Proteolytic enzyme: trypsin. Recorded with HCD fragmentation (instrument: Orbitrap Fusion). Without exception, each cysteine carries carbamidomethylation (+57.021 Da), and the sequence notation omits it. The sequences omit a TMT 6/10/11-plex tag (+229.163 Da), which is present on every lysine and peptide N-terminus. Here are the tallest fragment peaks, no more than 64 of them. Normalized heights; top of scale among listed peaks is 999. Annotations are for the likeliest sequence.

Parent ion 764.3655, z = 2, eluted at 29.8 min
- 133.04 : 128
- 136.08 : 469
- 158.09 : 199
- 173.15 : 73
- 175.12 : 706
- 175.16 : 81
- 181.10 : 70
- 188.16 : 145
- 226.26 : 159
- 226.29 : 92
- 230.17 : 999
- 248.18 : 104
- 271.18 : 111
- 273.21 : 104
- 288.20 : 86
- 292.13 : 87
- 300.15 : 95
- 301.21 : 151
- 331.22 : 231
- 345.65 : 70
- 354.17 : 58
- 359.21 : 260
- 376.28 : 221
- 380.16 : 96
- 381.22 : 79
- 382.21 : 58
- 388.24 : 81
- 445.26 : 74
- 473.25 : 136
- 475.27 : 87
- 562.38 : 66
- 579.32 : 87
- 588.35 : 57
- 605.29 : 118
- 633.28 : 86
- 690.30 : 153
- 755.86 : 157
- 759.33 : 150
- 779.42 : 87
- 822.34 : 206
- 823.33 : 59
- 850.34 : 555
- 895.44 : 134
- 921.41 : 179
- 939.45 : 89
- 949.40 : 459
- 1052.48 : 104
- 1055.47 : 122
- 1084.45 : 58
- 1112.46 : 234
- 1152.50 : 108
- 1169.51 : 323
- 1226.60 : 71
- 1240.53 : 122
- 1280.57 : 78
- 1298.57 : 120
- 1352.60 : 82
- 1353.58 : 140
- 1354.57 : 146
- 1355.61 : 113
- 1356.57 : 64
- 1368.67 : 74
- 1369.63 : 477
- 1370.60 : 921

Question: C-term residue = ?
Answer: Arginine, written R.

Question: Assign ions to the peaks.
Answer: y(1) +R at 175.12 | y(2) +L at 288.20 | y(4) +YQ at 579.32 | y(7) +GCV at 895.44 | y(8) +C at 1055.47 | y(9) +N at 1169.51 | b(1) +E at 359.21 | b(2) +N at 473.25 | b(3) +C at 633.28 | b(4) +G at 690.30 | b(5) +C at 850.34 | b(6) +V at 949.40 | b(7) +Y at 1112.46 | b(8) +Q at 1240.53 | y(1)-NH3 at 158.09 | y(2)-NH3 at 271.18 | y(9)-NH3 at 1152.50 | a(1) at 331.22 | a(2) at 445.26 | a(3) at 605.29 | a(5) at 822.34 | a(6) at 921.41 | precursor-NH3++ at 755.86 | int YQ at 292.13 | immonium C(cam) at 133.04 | immonium Y at 136.08 | cleaved tag at 230.17

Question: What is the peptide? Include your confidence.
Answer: ENCGCVYQLR 99%

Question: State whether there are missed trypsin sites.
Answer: Missed sites: 0.